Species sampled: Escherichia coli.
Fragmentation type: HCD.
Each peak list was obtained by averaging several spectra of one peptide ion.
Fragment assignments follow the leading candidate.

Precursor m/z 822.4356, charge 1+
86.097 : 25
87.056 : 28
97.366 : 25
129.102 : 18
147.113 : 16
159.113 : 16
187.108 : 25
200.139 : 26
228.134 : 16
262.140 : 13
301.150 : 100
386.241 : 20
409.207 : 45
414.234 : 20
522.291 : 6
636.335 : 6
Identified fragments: 86.097 [Imm-L/I], 87.056 [Imm-N], 129.102 [y1-H2O], 147.113 [y1], 159.113 [a2], 187.108 [b2], 200.139 [int NI-CO], 228.134 [int NI], 262.140 [y2], 301.150 [b3], 386.241 [a4], 409.207 [y3], 414.234 [b4], 522.291 [y4], 636.335 [y5]
Proposed sequence: SVNIFDK
Confidence: 99%
Runners-up: none
Chemical formula: C37H59N9O12
Calculated mass: 821.4283 Da
Matched intensity: 94%
Protein's organism: Escherichia coli
Stretches of unproven order: S1-V2